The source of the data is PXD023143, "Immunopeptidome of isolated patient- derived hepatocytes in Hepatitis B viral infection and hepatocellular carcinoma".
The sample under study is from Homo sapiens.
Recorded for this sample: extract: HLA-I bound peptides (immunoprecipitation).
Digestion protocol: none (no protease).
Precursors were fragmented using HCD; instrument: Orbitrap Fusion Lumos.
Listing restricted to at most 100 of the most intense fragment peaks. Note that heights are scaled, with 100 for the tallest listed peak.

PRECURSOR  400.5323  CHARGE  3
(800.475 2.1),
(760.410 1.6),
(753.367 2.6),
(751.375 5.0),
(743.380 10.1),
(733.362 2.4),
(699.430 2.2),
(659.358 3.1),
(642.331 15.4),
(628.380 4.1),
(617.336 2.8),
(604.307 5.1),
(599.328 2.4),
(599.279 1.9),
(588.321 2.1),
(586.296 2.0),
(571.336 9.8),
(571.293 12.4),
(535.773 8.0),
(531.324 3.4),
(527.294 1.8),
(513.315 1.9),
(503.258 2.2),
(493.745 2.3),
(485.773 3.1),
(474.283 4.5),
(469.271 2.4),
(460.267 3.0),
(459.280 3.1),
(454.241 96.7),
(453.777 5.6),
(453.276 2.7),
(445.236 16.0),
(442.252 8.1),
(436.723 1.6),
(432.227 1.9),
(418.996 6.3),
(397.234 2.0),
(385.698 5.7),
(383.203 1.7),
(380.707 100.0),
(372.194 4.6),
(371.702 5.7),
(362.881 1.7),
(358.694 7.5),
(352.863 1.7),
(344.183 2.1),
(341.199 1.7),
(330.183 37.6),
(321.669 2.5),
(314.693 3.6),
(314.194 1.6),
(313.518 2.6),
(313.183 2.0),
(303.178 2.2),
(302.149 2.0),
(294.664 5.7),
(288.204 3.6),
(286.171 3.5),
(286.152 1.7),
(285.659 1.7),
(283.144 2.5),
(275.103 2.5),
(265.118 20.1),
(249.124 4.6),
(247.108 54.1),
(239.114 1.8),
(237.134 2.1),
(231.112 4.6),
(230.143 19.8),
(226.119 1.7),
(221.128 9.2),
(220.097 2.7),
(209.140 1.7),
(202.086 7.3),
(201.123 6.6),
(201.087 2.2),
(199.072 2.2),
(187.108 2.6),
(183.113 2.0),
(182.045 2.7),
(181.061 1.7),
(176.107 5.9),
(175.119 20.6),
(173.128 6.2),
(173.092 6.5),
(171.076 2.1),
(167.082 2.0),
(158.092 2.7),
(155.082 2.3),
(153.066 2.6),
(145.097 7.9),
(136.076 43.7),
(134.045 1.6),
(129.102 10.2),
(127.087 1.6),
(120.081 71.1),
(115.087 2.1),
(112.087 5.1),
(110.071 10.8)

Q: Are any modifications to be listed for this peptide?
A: The answer is no.

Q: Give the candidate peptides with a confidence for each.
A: EYFTAEQRR
Probability: 99%

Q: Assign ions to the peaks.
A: 112.087 imm(R-NH3); 120.081 imm(F); 136.076 imm(Y); 145.097 int TA-CO; 155.082 int TA-H2O; 158.092 y1-NH3; 173.092 int TA; 175.119 y1; 201.087 int AE; 221.128 int FT-CO; 230.143 y3++; 231.112 int FT-H2O; 249.124 int FT; 265.118 a2; 275.103 b2-H2O; 285.659 y4-H2O++; 286.152 y4-NH3++; 294.664 y4++; 314.194 y2-NH3; 321.669 y5-NH3++; 330.183 y5++; 371.702 y6-H2O++; 372.194 y6-NH3++; 380.707 y6++; 442.252 y3-NH3; 445.236 y7-H2O++; 454.241 y7++; 459.280 y3; 535.773 y8++; 571.293 y4-NH3; 588.321 y4; 642.331 y5-NH3; 659.358 y5; 743.380 y6-NH3; 760.410 y6
Further peaks fit a co-eluting peptide: DM(+15.99)HTKPWIR [z=3] - 288.204 y2; 474.283 y3; 571.336 y4; 699.430 y5; 800.475 y6